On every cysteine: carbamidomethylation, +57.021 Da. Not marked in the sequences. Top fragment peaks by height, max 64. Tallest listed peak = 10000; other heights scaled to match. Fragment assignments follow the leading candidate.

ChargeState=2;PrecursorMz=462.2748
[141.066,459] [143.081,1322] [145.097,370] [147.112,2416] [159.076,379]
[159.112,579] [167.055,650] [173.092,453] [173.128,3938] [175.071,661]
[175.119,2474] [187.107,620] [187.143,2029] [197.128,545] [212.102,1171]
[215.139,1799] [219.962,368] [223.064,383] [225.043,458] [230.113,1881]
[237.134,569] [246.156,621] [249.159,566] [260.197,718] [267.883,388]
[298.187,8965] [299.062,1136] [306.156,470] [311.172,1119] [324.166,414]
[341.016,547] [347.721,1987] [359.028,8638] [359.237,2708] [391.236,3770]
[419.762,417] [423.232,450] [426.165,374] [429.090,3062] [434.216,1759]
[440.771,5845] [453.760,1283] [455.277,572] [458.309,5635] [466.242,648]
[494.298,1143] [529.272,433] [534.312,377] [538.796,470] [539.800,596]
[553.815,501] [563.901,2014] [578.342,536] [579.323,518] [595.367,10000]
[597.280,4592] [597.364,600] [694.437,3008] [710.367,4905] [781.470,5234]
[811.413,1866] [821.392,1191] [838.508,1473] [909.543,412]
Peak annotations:
ion	m/z
y1	175.119
y2	246.156
y3	359.237
y4	458.309
y5	595.367
y5++	298.187
y6	694.437
y6++	347.721
y7	781.470
y7++	391.236
b1	143.081
b2	230.113
b4	466.242
y5-NH3	578.342
b2-H2O	212.102
b3-H2O	311.172
prec-NH3++	453.760
SV-CO internal	159.112
SV internal	187.107
VH internal	237.134
SVH-H2O internal	306.156
SVH internal	324.166
SVHV internal	423.232
Top hit: [+43.0058]-VSVHVLAR
Reliability: almost certain
Monoisotopic mass: 922.5348 Da; Mass error: +0.2 ppm; Intensity explained: 48%; Bond coverage: 7 of 7; Species: Homo sapiens; Stretches of unproven order: none

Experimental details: Sample origin: Homo sapiens. Conditions of this sample: strain: NB4; material: cells; medium: RPMI-1640; method: label-free nanoLC-MS/MS, Q Exactive, Top10 HCD. Enzymatic digestion was performed using trypsin. The spectra were recorded with HCD fragmentation.